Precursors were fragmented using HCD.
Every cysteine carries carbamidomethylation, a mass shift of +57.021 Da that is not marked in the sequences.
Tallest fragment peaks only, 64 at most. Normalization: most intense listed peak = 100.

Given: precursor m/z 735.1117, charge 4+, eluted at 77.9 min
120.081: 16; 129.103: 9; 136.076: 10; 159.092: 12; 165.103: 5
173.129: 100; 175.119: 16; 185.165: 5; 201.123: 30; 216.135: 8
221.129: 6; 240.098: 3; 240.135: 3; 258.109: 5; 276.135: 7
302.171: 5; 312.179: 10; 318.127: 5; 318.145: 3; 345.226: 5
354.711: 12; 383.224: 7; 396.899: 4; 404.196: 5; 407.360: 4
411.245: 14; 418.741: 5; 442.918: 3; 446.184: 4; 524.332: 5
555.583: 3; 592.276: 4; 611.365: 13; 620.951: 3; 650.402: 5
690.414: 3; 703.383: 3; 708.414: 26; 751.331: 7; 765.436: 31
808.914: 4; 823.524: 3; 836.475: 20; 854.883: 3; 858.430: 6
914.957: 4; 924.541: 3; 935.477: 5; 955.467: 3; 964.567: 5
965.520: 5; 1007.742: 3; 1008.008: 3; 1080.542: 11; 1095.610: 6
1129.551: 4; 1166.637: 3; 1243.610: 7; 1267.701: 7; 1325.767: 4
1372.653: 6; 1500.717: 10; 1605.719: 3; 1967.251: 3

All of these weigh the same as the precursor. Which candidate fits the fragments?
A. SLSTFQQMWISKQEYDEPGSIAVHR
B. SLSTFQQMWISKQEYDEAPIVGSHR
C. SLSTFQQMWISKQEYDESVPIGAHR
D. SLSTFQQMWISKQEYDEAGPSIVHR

D, sequence SLSTFQQMWISKQEYDEAGPSIVHR.

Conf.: 99%
Annotated peaks:
120.081,immonium F
136.076,immonium Y
159.092,immonium W
173.129,a2+
175.119,y1+
201.123,b2+
216.135,int(SK)
240.098,int(QE-H2O)
258.109,int(QE)
276.135,int(FQ)
302.171,int(LST)
312.179,y2+
318.127,int(MW)
354.711,y6++
383.224,y7++
404.196,int(FQQ)
411.245,y3+
418.741,y8++
446.184,int(QMW)
524.332,y4+
611.365,y5+
690.414,y6-H2O+
708.414,y6+
765.436,y7+
836.475,y8+
858.430,y15++
914.957,y16++
965.520,y9+
1008.008,y17++
1080.542,y10+
1243.610,y11+
1372.653,y12+
1500.717,y13+